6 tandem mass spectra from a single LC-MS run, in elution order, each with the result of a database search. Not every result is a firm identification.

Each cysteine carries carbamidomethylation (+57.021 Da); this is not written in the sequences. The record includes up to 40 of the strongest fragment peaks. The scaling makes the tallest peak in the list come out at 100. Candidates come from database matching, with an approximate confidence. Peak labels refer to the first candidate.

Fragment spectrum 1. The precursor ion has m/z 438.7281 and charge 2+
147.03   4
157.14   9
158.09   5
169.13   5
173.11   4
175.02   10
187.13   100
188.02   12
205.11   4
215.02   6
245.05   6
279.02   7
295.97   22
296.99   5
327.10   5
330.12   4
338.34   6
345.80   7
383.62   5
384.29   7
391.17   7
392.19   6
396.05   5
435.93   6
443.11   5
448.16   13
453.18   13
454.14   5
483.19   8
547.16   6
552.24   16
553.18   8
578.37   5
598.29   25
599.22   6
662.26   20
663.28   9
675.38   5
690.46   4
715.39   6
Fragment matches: 147.03 y1; 391.17 y3; 448.16 y4; 547.16 y5; 662.26 y6; 215.02 b2; 330.12 b3; 187.13 a2; 663.28 y6 isotope
Ranking:
1. TIDVGPM[+15.9949]K	0.75

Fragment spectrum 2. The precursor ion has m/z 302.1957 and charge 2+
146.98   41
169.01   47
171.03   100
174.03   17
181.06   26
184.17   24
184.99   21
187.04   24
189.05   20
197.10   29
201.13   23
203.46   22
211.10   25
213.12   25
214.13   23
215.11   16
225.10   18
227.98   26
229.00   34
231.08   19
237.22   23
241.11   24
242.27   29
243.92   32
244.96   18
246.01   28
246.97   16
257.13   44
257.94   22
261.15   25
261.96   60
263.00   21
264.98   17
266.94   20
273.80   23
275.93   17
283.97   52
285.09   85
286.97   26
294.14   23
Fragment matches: -
Ranking: unassigned

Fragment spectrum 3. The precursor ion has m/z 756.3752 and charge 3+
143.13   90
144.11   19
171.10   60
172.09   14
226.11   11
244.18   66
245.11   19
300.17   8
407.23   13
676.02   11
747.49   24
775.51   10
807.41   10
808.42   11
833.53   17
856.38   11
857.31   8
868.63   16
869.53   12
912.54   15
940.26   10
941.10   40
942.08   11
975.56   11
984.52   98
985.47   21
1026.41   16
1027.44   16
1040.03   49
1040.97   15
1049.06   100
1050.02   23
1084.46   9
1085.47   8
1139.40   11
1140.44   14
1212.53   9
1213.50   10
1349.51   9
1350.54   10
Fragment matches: -
Ranking: unidentified

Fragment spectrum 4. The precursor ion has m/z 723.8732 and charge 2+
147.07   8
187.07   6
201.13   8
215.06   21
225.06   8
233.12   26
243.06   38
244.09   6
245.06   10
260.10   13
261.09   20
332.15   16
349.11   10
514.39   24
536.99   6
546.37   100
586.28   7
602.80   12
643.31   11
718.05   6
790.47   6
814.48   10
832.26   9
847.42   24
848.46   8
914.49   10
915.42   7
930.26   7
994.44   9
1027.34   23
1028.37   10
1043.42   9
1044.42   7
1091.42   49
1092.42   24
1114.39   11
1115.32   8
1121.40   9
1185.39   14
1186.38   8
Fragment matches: 147.07 y1; 260.10 y2; 586.28 y5; 643.31 y6; 790.47 y7; 847.42 y8; 994.44 y9; 1091.42 y10; 546.37 y10^2; 602.80 y11^2; 243.06 b2; 225.06 b2-H2O; 215.06 a2; 848.46 y8 isotope; 1092.42 y10 isotope
Ranking:
1. ELLPM[+15.9949]GFGPNDLK	0.90

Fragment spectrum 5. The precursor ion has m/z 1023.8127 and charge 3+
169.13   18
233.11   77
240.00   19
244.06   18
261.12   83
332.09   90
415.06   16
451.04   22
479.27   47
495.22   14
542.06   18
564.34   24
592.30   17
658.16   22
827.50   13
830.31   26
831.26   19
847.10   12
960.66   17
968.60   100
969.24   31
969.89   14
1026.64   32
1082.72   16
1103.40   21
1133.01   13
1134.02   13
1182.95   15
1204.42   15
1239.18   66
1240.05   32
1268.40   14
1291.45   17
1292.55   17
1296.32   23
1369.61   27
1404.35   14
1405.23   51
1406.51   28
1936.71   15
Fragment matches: -
Ranking: unidentified

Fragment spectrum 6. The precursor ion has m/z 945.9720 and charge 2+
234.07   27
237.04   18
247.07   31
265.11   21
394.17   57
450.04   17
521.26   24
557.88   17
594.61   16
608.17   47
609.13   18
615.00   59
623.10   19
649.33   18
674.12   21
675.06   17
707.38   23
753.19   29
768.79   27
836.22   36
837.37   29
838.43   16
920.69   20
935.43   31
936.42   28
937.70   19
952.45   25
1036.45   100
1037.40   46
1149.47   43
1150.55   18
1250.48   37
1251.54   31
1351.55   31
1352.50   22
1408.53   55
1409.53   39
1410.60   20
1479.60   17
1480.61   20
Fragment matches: -
Ranking: none found

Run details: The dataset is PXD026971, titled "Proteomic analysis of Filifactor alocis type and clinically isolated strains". The biological material was derived from Filifactor alocis. Plate-grown cells (FAA, anaerobic, 3 days) suspended in PBS, digested with PreOmics iST kit; nano-LC C18 (EASY-Spray) 110 min gradient, Orbitrap Fusion DDA, HCD ion trap MS/MS; pooled reference sample for Progenesis label-free quantification. Recorded for this sample: material: cells; medium: fastidious anaerobe agar; time: 3 days; extract: tryptic digest (PreOmics iST). Proteins were cut into peptides with trypsin. The instrument was Orbitrap Fusion, and the fragmentation method was HCD. Low-resolution MS/MS; allow 0.5 m/z on fragment masses.